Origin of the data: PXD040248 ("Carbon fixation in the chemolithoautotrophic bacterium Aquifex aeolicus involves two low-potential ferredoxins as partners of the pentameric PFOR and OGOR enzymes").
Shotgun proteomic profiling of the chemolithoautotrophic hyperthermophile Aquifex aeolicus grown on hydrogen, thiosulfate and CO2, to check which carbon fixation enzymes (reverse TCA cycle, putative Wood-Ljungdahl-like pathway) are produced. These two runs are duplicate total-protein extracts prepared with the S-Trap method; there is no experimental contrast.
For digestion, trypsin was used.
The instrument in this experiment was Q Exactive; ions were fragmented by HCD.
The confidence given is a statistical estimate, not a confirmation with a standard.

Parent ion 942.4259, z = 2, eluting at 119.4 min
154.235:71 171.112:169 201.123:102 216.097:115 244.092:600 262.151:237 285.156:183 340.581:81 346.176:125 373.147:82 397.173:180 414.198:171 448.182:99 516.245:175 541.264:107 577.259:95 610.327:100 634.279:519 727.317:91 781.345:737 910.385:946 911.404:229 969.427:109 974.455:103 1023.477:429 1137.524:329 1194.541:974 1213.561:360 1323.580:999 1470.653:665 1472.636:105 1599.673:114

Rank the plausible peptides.
GINEFEGNIEFGGEESR 99%

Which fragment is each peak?
  1323.580 y12
  1194.541 y11
  910.385 y8
  781.345 y7
  1470.653 y13
  244.092 internal NE
  634.279 y6
  1023.477 y9
  1137.524 y10
  262.151 y2
  285.156 b3
  397.173 b4-NH3
  414.198 b4
  171.112 b2
  216.097 internal NE-CO
  1599.673 y14
  974.455 b9
  448.182 internal FEGN
  577.259 y5
  727.317 y13-NH3++